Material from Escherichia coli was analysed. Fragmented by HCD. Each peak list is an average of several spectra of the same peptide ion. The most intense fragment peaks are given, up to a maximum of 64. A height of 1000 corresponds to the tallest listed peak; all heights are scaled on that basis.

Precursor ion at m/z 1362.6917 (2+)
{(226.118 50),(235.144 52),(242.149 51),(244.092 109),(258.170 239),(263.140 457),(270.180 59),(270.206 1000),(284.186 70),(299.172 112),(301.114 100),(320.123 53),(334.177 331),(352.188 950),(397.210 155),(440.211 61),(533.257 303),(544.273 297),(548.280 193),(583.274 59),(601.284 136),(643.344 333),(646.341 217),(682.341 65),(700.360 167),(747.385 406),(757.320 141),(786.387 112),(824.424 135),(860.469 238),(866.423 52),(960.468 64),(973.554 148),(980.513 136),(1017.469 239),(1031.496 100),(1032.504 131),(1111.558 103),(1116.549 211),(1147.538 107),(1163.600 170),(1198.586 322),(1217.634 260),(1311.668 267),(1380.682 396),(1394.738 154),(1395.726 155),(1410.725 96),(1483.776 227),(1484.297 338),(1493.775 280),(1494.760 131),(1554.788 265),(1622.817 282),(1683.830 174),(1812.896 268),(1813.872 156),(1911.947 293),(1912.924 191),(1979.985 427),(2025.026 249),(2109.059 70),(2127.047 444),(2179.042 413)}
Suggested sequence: SEVVEGVIVEEGSVISMGVYIGQSTR
Certainty: 0.99
Modified residues: none | Monoisotopic mass: 2723.3688 Da | Share of listed intensity explained: 31% | Cleavages seen: 13 of 25 | Source protein: 2,3,4,5-tetrahydropyridine-2,6-dicarboxylate N-succinyltransferase (dapD, P0A9D8) | Residues the ladder does not order: S1-G6, G12-S13, G18-V19, Y20-I21, G22-R26
Fragment ions: 270.180 = int GVI | 299.172 = int IGQ | 334.177 = int YIG | 397.210 = b4-H2O | 548.280 = y5 | 583.274 = b6-H2O | 601.284 = b6 | 643.344 = y6-H2O | 682.341 = b7-H2O | 700.360 = b7 | 824.424 = y7 | 980.513 = y9 | 1111.558 = y10 | 1198.586 = y11 | 1311.668 = y12 | 1410.725 = y13 | 1554.788 = y15 | 1683.830 = y16 | 1812.896 = y17 | 1813.872 = y17 M+1 | 1911.947 = y18 | 1912.924 = y18 M+1 | 2025.026 = y19